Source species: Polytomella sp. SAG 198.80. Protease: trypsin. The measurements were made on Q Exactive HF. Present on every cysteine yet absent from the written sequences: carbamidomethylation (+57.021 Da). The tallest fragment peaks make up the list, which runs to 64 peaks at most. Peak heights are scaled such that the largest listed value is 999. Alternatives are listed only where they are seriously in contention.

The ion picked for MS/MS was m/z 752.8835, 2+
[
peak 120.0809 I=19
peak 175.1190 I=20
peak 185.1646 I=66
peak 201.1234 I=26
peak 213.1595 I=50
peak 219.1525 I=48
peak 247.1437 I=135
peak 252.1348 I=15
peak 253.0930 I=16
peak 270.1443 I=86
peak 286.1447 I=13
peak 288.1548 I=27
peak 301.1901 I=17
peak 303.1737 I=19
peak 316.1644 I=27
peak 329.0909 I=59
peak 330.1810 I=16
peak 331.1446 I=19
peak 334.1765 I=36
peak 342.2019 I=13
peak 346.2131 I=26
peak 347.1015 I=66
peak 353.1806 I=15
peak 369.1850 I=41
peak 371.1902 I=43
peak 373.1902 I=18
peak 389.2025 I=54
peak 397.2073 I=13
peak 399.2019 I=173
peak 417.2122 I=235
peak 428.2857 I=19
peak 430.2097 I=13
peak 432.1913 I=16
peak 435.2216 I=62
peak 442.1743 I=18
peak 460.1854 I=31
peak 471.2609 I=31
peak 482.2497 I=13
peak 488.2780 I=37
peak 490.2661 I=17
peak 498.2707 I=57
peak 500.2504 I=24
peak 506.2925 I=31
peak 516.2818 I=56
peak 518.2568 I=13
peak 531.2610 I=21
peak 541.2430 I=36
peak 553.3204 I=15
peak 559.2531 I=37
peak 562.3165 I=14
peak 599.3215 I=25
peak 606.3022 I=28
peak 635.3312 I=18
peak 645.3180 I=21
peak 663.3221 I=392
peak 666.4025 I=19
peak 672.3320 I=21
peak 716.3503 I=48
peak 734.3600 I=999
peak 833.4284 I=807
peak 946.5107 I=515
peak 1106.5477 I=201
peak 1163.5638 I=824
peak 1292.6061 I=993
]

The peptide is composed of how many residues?
Residue count: 15.

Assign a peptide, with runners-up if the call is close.
LVEGCLVAGTAMGAR
Confidence: 0.99

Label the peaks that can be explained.
175.1190 → y1
185.1646 → a2
213.1595 → b2
303.1737 → y3
329.0909 → internal EGC-H2O
331.1446 → internal GCL
342.2019 → b3
347.1015 → internal EGC
373.1902 → internal CLV
430.2097 → internal GCLV
460.1854 → internal EGCL
531.2610 → a5
541.2430 → b5-H2O
559.2531 → b5
606.3022 → y6
645.3180 → y7-H2O
663.3221 → y7
672.3320 → b6
716.3503 → y8-H2O
734.3600 → y8
833.4284 → y9
946.5107 → y10
1106.5477 → y11
1163.5638 → y12
1292.6061 → y13